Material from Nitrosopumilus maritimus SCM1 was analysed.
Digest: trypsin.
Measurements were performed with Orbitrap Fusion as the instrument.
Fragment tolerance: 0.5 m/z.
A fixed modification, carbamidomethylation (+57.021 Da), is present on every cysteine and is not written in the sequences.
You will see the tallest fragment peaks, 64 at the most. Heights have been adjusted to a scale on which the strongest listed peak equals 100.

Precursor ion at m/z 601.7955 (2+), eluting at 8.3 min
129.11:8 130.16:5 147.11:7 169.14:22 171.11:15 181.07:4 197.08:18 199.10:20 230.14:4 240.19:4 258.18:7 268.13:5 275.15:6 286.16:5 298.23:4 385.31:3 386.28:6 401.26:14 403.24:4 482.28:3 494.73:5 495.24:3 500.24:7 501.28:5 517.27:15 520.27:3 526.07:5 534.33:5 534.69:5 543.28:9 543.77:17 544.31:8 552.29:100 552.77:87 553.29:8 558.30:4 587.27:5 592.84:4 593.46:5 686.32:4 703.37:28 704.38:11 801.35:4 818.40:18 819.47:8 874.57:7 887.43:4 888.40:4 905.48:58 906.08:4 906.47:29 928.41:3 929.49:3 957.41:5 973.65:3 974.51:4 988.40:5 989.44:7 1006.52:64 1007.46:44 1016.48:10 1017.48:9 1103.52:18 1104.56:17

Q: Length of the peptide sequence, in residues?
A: Residues: 10.

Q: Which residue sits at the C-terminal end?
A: Residue: lysine (K).

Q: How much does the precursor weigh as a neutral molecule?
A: It is 1201.576 Da, since (m/z − 1.00728) × 2 gives that value.

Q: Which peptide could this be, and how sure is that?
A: VPTSDWNQQK
Conf.: 99%

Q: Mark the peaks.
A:
* 147.11 = y(1)
* 275.15 = y(2)
* 403.24 = y(3)
* 517.27 = y(4)
* 703.37 = y(5)
* 818.40 = y(6)
* 905.48 = y(7)
* 1006.52 = y(8)
* 1103.52 = y(9)
* 552.29 = y(9)++
* 197.08 = b(2)
* 298.23 = b(3)
* 928.41 = b(8)
* 129.11 = y(1)-H2O
* 258.18 = y(2)-NH3
* 386.28 = y(3)-NH3
* 801.35 = y(6)-NH3
* 887.43 = y(7)-H2O
* 988.40 = y(8)-H2O
* 989.44 = y(8)-NH3
* 543.28 = y(9)-H2O++
* 482.28 = b(5)-H2O
* 169.14 = a(2)
* 592.84 = precursor-H2O++
* 704.38 = y(5) isotope
* 819.47 = y(6) isotope
* 1007.46 = y(8) isotope

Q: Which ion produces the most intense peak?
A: You are looking at y(9)++ at m/z 552.29, which corresponds to the last 9 residues (PTSDWNQQK), charge 2+.

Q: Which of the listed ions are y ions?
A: y1, y2, y3, y4, y5, y6, y7, y8 and y9.